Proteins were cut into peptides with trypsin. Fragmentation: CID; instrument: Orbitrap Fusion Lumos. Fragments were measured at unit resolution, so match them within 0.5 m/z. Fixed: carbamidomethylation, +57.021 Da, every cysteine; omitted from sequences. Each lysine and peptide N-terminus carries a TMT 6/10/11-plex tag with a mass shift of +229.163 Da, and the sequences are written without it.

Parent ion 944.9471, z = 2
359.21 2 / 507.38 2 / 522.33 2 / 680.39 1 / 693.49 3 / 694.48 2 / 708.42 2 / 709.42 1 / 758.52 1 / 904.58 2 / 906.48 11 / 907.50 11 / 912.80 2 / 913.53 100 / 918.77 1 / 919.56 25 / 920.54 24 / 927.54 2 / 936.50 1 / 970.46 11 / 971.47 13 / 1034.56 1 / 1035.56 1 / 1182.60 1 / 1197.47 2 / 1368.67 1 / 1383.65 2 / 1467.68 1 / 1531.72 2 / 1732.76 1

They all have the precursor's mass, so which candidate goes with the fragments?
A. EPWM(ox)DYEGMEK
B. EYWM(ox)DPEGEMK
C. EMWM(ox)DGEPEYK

The answer is EYWM(ox)DPEGEMK, option B. How many b and y ions does each candidate match? 3 for A, 8 for B and 1 for C.

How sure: 99%
Fragment ions:
m/z 507.38: y2
m/z 522.33: b2
m/z 680.39: a3
m/z 693.49: y4
m/z 694.48: y4+i
m/z 708.42: b3
m/z 709.42: b3+i
m/z 919.56: y6
m/z 970.46: b5